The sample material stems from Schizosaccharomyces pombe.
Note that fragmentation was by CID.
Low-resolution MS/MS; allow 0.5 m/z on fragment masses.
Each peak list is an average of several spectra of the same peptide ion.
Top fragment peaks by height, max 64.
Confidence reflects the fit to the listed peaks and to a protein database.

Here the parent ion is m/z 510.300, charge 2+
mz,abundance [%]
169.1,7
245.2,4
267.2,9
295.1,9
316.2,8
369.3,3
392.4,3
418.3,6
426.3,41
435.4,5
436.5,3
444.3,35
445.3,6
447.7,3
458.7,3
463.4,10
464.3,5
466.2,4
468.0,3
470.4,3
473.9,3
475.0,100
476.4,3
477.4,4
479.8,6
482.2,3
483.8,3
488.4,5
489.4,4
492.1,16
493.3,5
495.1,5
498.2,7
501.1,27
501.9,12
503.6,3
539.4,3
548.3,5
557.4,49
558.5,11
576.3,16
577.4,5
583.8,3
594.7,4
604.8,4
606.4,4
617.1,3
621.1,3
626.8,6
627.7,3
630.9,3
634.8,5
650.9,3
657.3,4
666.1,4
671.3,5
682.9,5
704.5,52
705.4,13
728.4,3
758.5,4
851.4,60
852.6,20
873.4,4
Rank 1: APFFLPSLK (99%)
Modifications: none
Chemical formula: C52H78N10O11
Explained intensity: 68%
Taxon: Schizosaccharomyces pombe
Residues whose order the peaks leave open: P6-K9
Explained peaks: 444.3 -> y4 | 557.4 -> y5 | 704.5 -> y6 | 851.4 -> y7 | 426.3 -> y7^2 | 475.0 -> y8^2 | 169.1 -> b2 | 316.2 -> b3 | 463.4 -> b4 | 576.3 -> b5 | 539.4 -> y5-18 | 548.3 -> a5 | 501.1 -> p-18^2 | 558.5 -> y5 isotope | 577.4 -> b5 isotope | 705.4 -> y6 isotope | 852.6 -> y7 isotope